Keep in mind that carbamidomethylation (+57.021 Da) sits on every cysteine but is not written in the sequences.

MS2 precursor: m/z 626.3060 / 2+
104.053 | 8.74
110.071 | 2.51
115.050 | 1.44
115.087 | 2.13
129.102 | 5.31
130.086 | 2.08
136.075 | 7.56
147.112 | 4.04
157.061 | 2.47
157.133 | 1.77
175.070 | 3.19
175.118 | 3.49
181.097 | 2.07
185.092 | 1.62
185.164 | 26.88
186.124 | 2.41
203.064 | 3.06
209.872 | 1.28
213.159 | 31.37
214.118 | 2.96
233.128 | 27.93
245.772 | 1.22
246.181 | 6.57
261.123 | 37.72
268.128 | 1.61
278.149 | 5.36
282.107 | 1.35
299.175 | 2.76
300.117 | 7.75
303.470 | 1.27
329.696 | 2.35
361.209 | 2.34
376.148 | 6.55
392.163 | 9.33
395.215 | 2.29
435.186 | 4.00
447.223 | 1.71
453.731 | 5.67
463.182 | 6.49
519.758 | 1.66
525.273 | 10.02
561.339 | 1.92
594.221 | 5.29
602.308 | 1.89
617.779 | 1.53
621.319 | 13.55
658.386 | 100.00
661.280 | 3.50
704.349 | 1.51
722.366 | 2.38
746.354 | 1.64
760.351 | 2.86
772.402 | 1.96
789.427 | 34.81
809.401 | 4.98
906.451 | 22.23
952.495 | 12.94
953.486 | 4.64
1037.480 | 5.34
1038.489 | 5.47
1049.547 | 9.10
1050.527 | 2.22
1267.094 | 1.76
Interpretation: SDPYMPLSSVR
Estimated confidence: confident
Theoretical neutral mass: 1250.5965 Da | Error: +0.7 ppm | Intensity explained: 61% | Backbone bonds with an ion: 6 of 10 | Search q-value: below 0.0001 | Protein match: Metal-dependent hydrolase (BATR1942_01415, A0ABM5LTS1) | Species: Bacillus atrophaeus
Matched peaks: 175.118 = y(1) +R, 561.339 = y(5), 658.386 = y(6) +P, 329.696 = y(6) 2+, 789.427 = y(7) +M, 395.215 = y(7) 2+, 952.495 = y(8) +Y, 1049.547 = y(9) +P, 525.273 = y(9) 2+, 203.064 = b(2) +SD, 300.117 = b(3) +P, 463.182 = b(4) +Y, 594.221 = b(5) +M, 772.402 = y(7)-NH3, 282.107 = b(3)-H2O, 175.070 = a(2), 435.186 = a(4), 233.128 = int PY-CO, 261.123 = int PY, 376.148 = int DPY, 392.163 = int PYM, 104.053 = imm(M), 136.075 = imm(Y)
Another precursor seems to contribute: IVMPSTPYDVK/2 at m/z 625.33, with 147.112 = y(1), 213.159 = b(2), 246.181 = y(2), 361.209 = y(3), 621.319 = y(5), 722.366 = y(6), 809.401 = y(7), 906.451 = y(8)

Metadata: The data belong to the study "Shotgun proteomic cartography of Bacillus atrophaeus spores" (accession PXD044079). Taxonomy: Bacillus atrophaeus ATCC 9372. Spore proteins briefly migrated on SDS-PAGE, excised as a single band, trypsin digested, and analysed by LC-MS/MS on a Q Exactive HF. Conditions of this sample: strain: ATCC 9372; material: spores; extract: SDS-PAGE single band, trypsin digest. Proteolysis was carried out with trypsin. Data were collected on Q Exactive HF.